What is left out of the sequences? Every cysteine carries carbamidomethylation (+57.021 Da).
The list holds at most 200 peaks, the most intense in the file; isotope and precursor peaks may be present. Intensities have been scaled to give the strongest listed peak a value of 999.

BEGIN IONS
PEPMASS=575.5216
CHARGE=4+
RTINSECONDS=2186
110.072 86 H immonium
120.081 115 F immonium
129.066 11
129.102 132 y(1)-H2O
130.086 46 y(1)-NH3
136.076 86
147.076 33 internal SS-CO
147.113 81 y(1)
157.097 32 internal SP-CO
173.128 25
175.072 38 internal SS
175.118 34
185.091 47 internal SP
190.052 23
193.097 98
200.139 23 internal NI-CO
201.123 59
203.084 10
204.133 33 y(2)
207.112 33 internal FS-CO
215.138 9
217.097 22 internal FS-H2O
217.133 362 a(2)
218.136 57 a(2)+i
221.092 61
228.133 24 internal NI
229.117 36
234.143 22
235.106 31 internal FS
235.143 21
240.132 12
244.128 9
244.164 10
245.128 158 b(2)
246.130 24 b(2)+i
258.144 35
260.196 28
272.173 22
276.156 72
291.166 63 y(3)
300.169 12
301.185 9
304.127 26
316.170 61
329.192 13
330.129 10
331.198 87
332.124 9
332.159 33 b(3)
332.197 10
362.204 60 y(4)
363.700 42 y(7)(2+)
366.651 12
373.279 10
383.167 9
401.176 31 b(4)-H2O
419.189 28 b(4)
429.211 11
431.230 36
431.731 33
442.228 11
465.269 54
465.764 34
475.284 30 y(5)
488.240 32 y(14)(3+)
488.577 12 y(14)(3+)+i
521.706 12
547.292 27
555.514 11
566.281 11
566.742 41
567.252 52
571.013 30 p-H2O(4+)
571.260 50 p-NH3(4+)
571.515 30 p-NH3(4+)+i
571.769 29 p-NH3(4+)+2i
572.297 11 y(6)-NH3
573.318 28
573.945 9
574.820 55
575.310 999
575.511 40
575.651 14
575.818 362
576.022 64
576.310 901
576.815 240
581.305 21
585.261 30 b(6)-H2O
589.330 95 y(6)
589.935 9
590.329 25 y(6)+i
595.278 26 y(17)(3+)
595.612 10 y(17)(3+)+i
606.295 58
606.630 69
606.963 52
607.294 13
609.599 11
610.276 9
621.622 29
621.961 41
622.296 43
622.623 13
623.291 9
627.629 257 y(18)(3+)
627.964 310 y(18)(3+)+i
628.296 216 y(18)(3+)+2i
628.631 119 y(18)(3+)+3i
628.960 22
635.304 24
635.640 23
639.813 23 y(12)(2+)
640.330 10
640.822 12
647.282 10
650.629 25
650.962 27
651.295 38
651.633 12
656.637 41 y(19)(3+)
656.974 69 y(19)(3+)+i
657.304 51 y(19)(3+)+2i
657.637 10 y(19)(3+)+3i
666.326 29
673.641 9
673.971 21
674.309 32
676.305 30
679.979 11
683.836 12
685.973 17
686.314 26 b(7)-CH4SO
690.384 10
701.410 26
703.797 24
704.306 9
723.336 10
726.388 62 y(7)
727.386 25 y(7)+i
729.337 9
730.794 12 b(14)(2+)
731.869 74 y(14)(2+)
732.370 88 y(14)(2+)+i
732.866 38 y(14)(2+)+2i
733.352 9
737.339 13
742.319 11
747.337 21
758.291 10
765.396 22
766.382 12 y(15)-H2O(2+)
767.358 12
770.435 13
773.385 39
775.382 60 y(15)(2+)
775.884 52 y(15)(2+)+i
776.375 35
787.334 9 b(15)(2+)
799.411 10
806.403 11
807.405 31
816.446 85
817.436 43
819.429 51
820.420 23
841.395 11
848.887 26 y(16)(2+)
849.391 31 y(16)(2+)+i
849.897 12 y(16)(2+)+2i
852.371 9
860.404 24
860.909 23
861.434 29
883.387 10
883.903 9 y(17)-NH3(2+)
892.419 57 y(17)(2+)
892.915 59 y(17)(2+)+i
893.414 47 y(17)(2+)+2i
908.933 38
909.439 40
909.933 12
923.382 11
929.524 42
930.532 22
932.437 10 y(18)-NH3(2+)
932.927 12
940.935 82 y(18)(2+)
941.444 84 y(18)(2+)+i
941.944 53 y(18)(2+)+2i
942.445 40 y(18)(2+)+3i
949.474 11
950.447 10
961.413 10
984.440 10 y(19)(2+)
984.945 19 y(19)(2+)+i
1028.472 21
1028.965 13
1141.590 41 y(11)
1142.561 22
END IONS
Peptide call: PFSSPSM(ox)SPSHGMNIHNLASGK
P(correct): 0.99
Not ruled out: none
Modified residues: oxidation on M7 | Formula: C97H151N29O32S2 | Precursor mass error: +2.2 ppm | Explained intensity: 43% | Organism: Homo sapiens | Measured neutral mass: 2298.057 Da

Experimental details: The sample was obtained from Homo sapiens. Proteins were subjected to digestion with trypsin. For these spectra the fragmentation method was HCD.